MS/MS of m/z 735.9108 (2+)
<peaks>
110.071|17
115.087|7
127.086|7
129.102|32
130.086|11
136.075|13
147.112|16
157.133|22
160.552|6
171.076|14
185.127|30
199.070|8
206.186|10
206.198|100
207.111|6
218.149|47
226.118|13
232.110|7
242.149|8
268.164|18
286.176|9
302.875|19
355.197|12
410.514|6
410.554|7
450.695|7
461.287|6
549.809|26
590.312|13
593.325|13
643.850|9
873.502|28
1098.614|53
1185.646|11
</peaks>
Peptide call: LATSPQGLLKEDAK
Probability: 99%
Mods: none
Bonds covered: 7 of 13
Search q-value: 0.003
Protein match: Laminin subunit alpha-2 (Lama2, Q60675)
Protein positions: 1951-1964
Stretches of unproven order: L1-A2, P5-Q6, G7-L9, K10-D12
Peak assignments: y1-18 at 129.10, y1-17 at 130.09, y1 at 147.11, a2 at 157.13, b2 at 185.13, y2 at 218.15, internal PQ at 226.12, b3-18 at 268.16, b3 at 286.18, b4-18 at 355.20, y10(2+) at 549.81, y5 at 590.31, y11(2+) at 593.33, y12(2+) at 643.85, y8 at 873.50, y10 at 1098.61, y11 at 1185.65

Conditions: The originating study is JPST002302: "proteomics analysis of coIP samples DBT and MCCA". The sample was taken from Mus musculus. Sample details: genotype: wild type; treatment: IgG control pull-down. Digestion enzyme: trypsin. Fragmentation: HCD; instrument: Q Exactive.